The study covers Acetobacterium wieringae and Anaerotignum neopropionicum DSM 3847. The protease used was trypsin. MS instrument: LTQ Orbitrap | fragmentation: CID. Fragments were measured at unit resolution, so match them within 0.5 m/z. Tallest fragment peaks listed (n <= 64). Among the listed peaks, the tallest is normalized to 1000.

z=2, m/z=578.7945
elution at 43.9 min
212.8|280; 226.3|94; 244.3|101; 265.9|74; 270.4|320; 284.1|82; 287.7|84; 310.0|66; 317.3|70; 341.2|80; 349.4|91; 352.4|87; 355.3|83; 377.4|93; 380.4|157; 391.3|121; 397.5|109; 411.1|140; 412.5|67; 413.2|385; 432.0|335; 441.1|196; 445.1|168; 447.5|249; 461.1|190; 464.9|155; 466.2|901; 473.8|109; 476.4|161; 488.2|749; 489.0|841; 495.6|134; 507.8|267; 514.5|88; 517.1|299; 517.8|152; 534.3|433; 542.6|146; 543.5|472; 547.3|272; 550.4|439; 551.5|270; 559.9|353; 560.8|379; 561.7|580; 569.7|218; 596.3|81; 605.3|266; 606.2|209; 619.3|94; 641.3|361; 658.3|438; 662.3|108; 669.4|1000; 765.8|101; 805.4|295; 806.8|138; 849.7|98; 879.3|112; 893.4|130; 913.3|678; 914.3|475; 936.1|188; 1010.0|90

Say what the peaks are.
y(4) = 488.2; b(8) = 913.3; b(8) iso1 = 914.3; y(6) = 658.3; y(7) = 805.4; p-H2O^2 = 569.7

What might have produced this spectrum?
FGFM[Oxidation]GIPFPK, probability 99%

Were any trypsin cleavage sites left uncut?
The peptide contains none.

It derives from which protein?
Acyl-CoA dehydrogenase (acdA_2, A0A136WB49, Anaerotignum neopropionicum), residues 48 to 57.

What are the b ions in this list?
b8.

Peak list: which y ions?
y4, y6 and y7.